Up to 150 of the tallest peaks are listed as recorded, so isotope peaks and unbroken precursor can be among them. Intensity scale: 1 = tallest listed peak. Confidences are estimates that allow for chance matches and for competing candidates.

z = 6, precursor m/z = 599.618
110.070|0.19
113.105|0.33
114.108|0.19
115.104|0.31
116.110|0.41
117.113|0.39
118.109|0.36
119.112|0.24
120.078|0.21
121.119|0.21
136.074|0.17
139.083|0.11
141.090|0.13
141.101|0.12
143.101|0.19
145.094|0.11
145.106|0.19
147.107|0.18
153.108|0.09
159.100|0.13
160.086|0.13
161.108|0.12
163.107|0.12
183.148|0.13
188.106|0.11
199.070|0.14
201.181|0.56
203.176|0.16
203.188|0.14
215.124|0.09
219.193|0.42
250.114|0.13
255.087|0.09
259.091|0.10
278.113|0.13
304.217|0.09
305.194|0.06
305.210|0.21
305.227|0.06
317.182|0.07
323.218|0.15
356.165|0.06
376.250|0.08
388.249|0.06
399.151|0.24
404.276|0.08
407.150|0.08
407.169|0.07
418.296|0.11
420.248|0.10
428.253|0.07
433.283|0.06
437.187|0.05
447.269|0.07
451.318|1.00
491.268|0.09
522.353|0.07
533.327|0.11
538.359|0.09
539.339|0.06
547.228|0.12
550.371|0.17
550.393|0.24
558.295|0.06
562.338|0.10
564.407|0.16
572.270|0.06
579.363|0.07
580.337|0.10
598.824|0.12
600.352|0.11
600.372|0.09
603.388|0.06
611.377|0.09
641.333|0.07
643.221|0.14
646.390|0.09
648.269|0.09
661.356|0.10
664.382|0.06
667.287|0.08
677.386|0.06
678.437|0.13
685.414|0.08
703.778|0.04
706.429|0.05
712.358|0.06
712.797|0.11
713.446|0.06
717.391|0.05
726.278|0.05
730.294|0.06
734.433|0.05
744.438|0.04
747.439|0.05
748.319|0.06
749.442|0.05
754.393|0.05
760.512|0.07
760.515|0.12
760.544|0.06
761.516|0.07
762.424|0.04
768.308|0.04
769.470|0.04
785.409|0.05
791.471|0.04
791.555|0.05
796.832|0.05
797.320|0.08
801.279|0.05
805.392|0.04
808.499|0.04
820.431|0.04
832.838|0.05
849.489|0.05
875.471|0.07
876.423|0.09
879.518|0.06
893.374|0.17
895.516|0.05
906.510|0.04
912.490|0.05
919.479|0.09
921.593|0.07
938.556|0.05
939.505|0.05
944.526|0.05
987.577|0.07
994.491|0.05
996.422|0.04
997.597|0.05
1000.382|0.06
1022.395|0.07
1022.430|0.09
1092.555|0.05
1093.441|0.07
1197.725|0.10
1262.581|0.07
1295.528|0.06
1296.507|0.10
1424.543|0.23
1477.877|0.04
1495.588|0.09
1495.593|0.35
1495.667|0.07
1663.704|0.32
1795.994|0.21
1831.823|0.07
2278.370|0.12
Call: (+42.01)-SSADPEHREEDEAPAPADDEDTGAQVAPIVK(+304.21)
Confidence: uncertain
Annotated peaks: 110.070 -> immonium H; 113.105 -> reporter ion; 114.108 -> reporter ion; 115.104 -> reporter ion; 116.110 -> reporter ion; 117.113 -> reporter ion; 118.109 -> reporter ion; 119.112 -> reporter ion; 121.119 -> reporter ion; 199.070 -> b2-H2O; 399.151 -> internal PADD; 451.318 -> y1; 550.393 -> y2; 643.221 -> internal PADDED; 648.269 -> b11^2; 703.778 -> b12-H2O^2; 712.797 -> b12^2; 748.319 -> b13^2; 760.515 -> y4; 761.516 -> y4 isotope; 796.832 -> b14^2; 1022.395 -> b19-H2O^2; 1295.528 -> b11; 1424.543 -> b12; 1495.593 -> b13; 1663.704 -> b15

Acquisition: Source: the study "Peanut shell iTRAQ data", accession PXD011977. The sample under study is from Arachis hypogaea. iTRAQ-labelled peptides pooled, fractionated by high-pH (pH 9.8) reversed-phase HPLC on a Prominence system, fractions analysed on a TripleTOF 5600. Sample conditions: run type: fraction series; material: shell; extract: high-pH reversed-phase peptide fraction; itraq channels: mixed treatment conditions. Enzyme used for proteolysis: trypsin. The peptides were measured on TripleTOF 5600.